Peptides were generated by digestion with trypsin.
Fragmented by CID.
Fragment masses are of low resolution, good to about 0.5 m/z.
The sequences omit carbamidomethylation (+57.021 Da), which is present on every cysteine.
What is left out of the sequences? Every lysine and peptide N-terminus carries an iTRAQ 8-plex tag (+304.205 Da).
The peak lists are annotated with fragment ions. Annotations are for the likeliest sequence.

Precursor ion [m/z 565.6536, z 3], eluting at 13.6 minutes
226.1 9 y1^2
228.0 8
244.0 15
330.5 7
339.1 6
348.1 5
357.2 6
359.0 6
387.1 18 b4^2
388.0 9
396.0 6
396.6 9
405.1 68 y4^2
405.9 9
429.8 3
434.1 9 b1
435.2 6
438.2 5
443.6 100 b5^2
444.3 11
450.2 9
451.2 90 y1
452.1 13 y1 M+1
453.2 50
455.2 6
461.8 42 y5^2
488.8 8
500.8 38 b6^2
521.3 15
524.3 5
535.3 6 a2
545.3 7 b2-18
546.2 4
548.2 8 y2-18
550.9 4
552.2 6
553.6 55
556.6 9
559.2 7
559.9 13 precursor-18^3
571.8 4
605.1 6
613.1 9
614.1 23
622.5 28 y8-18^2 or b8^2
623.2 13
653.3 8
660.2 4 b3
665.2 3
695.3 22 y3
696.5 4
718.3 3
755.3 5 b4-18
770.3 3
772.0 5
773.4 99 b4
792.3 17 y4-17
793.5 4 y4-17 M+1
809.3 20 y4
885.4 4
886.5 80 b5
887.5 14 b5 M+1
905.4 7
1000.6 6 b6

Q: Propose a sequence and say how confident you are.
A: EEPLLNEDK
Probability correct: 99%

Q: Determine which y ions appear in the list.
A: y1, y3, y4 and y5.